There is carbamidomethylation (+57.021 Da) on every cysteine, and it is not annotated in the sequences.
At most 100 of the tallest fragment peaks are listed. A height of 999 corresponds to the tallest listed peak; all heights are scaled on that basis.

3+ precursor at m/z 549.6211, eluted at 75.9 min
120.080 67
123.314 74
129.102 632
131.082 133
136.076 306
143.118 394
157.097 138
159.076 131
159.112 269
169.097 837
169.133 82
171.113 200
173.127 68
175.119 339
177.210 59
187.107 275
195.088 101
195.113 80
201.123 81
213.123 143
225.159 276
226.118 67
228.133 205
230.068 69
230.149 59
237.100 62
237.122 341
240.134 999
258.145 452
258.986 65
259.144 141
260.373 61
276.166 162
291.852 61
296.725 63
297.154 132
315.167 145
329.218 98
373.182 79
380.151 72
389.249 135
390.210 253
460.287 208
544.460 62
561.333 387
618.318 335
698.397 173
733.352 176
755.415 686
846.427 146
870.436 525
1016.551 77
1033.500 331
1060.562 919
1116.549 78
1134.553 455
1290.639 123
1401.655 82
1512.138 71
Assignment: VSAVGVTYDGHTALTR
Confidence: confident, 99%
Next best: none in contention
PTMs: none | Backbone bonds with an ion: 13 of 15 | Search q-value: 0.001 | Neutral mass: 1645.841 Da
Peak assignments: internal-VG-CO = 129.102 | internal-SA-CO = 131.082 | imm Y = 136.076 | internal-AV-CO = 143.118 | internal-VG = 157.097 | internal-SA = 159.076 | a2 = 159.112 | b2-H2O = 169.097 | internal-AV = 171.113 | internal-VT-CO = 173.127 | y1 = 175.119 | b2 = 187.107 | internal-GH = 195.088 | internal-VT = 201.123 | internal-AVG = 228.133 | a3 = 230.149 | b3-H2O = 240.134 | b3 = 258.145 | y2 = 276.166 | internal-SAVG = 315.167 | y3 = 389.249 | y4 = 460.287 | y5 = 561.333 | y6 = 698.397 | y7 = 755.415 | y8 = 870.436 | y9 = 1033.500 | y10-H2O = 1116.549 | y10 = 1134.553 | y12 = 1290.639

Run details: Digestion of the proteins employed trypsin. Run on Q Exactive HF.